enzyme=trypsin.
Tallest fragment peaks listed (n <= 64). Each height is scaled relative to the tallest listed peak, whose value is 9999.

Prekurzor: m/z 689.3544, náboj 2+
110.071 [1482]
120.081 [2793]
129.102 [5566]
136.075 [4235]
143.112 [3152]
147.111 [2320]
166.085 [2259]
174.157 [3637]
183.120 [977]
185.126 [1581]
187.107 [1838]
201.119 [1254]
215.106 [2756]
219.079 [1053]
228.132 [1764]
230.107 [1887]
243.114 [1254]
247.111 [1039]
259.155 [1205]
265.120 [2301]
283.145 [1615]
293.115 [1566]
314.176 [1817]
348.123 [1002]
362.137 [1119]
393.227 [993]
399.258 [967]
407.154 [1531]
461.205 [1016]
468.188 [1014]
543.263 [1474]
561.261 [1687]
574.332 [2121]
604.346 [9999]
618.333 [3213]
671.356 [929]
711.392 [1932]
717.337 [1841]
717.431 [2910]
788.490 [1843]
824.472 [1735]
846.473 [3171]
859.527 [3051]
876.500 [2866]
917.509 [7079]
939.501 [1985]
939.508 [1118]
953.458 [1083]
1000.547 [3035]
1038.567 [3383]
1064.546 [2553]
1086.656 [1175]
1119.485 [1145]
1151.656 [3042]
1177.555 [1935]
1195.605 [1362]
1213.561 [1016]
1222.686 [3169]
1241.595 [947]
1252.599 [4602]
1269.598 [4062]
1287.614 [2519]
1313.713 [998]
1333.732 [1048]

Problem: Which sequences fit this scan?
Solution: VDVM[+15.9949]AEIPNFVK [very high, 99%]

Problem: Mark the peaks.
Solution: 147.111 y1 +K, 604.346 y5, 717.431 y6 +I, 846.473 y7 +E, 917.509 y8 +A, 1064.546 y9 +M[+15.9949], 215.106 b2 +VD, 314.176 b3 +V, 461.205 b4 +M[+15.9949], 129.102 y1-18, 1000.547 y9-64, 187.107 a2, 348.123 internal M[+15.9949]AE, 362.137 internal DVM[+15.9949], 120.081 imm(F)

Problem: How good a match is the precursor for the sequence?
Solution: The calculated m/z comes out at 689.3578, for an error of -4.9 ppm.